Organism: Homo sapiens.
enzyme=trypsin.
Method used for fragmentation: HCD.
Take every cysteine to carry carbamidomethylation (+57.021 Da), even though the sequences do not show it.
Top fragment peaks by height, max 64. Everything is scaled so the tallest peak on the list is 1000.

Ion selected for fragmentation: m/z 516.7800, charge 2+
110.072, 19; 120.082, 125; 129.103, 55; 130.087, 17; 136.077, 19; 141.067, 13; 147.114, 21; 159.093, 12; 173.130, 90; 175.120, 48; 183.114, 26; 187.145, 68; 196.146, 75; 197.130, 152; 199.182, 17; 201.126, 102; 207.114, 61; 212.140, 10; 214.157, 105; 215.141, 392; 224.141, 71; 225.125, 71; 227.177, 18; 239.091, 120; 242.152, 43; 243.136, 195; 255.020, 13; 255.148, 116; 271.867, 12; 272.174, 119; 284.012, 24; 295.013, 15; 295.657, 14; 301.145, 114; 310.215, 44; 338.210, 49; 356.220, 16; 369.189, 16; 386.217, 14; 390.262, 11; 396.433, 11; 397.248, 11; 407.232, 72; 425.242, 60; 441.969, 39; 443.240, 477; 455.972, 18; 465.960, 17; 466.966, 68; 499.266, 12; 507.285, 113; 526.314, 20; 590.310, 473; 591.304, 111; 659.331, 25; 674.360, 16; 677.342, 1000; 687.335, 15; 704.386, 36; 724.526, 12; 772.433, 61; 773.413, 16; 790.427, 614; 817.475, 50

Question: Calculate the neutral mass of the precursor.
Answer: Taking the proton mass 1.00728 off the m/z and then multiplying by 2 gives 1031.545 Da.

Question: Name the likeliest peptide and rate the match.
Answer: Q(deam)LLSFGNPR (99%)

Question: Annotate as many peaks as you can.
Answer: 175.120 -> y1, 272.174 -> y2, 386.217 -> y3, 443.240 -> y4, 590.310 -> y5, 295.657 -> y5++, 677.342 -> y6, 790.427 -> y7, 243.136 -> b2, 356.220 -> b3, 255.148 -> y2-NH3, 369.189 -> y3-NH3, 659.331 -> y6-H2O, 225.125 -> b2-H2O, 338.210 -> b3-H2O, 425.242 -> b4-H2O, 215.141 -> a2, 173.130 -> internal-LS-CO, 183.114 -> internal-LS-H2O, 199.182 -> internal-LL-CO, 201.126 -> internal-LS, 227.177 -> internal-LL, 120.082 -> immonium F